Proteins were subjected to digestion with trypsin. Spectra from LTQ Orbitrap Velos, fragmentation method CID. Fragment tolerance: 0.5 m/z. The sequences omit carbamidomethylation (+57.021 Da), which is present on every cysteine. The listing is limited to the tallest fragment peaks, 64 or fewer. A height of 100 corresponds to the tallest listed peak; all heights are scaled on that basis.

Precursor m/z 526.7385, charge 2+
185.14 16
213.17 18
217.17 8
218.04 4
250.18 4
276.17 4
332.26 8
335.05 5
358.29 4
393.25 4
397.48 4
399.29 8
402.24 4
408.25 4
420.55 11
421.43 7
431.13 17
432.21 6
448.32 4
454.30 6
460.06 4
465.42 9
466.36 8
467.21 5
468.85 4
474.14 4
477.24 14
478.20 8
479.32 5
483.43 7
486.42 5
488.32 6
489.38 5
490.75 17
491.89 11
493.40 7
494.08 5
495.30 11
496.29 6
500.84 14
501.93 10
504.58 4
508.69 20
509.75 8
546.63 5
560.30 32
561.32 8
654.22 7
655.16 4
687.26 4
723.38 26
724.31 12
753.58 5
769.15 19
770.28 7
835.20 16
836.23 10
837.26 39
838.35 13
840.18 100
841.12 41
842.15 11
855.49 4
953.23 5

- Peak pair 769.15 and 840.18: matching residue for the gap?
  A residue mass of 71.04, that of alanine (A), matches the observed gap of 71.03.

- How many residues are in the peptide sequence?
  9 residues long.

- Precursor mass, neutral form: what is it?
  1051.462 Da, the result of (m/z minus 1.00728) times 2.

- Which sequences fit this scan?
  VLADM(ox)CEKA
Chance of being right: 99%

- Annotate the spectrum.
  185.14 -> a2, 213.17 -> b2, 399.29 -> b4, 420.55 -> y7++, 477.24 -> y8++, 654.22 -> y5, 655.16 -> y5 iso1, 769.15 -> y6, 770.28 -> y6 iso1, 835.20 -> b7, 836.23 -> b7 iso1, 840.18 -> y7, 841.12 -> y7 iso1, 953.23 -> y8

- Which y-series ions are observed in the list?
  y5, y6, y7 and y8.

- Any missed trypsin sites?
  Number missed: 1, directly after K8.

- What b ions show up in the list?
  b2, b4 and b7.